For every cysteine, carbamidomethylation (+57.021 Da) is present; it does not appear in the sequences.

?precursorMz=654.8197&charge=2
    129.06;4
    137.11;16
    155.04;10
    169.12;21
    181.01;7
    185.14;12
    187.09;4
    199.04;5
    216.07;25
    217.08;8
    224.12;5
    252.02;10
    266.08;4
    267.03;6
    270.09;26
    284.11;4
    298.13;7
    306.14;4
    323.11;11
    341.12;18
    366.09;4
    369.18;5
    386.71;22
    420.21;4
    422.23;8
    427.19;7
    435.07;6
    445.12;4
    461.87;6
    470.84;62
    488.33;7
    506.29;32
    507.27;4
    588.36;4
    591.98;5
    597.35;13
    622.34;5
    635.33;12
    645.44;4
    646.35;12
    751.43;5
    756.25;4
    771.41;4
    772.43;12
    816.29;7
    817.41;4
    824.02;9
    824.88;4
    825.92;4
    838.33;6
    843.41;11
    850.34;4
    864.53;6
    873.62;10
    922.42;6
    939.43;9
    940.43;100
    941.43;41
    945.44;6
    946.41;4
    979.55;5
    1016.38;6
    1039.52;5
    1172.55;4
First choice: DGPVPAHEPSHR(+10)
Reliability: 0.99
Error: +0.2 ppm; Explained intensity: 59%; From protein: Coiled-coil domain-containing protein 9 (CCDC9, Q9Y3X0); Residues: 304-315; Residues the ladder does not order: G2-P3, P9-H11
Peak labels:
b2-H2O	155.04
y1	185.14
b3-H2O	252.02
b3	270.09
a4	341.12
b4	369.18
y6++	386.71
y7++	422.23
y8++	470.84
y4-H2O	488.33
y4	506.29
y4 isotope	507.27
y11++	597.35
y5	635.33
y6	772.43
y7	843.41
y8-H2O	922.42
y8	940.43
y8 isotope	941.43
y9	1039.52

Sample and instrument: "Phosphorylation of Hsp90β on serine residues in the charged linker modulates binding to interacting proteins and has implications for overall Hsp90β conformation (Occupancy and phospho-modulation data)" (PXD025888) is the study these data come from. Derived from Homo sapiens. Instrument of acquisition: Orbitrap Fusion. Expect fragment mass errors of up to 0.5 m/z.